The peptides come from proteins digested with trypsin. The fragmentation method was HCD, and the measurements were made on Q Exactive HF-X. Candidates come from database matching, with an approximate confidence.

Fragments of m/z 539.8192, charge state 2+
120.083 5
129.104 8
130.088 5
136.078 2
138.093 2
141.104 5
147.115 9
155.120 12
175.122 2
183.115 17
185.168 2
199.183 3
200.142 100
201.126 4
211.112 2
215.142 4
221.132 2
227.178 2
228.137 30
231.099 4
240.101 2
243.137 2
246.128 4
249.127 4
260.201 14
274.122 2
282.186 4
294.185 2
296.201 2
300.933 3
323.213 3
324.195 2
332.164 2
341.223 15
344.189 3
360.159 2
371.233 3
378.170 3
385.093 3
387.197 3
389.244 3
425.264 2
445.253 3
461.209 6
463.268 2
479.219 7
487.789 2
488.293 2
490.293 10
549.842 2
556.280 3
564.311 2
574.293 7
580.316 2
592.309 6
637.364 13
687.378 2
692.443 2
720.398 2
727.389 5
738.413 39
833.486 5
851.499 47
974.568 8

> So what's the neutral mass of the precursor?
1077.624 Da, i.e. (m/z − 1.00728) × 2.

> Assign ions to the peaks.
ion	m/z
y1 +K	147.115
y2 +I	260.201
y3 +E	389.244
y4 +T	490.293
y5 +F	637.364
y6 +T	738.413
y7 +L	851.499
b2 +NL	228.137
b3 +L	341.223
y1-H2O	129.104
y1-NH3	130.088
y3-H2O	371.233
y6-H2O	720.398
y7-H2O	833.486
b2-NH3	211.112
b3-H2O	323.213
b3-NH3	324.195
a2	200.142
LL-CO internal	199.183
LT internal	215.142
TF-CO internal	221.132
LL internal	227.178
TE internal	231.099
EI internal	243.137
TF internal	249.127
FTE-H2O internal	360.159
FTE internal	378.170
TFTE internal	479.219
Imm-F	120.083

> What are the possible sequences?
NLLTFTEIK
Confidence: confident

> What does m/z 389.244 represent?
m/z 389.244 is y3: the last 3 residues (EIK), charge 1+.

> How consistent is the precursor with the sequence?
The calculated m/z comes out at 539.8108, for an error of +15.6 ppm.

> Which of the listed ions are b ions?
b2 and b3.

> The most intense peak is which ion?
The ion a2 accounts for m/z 200.142: the first 2 residues (NL), charge 1+, minus CO.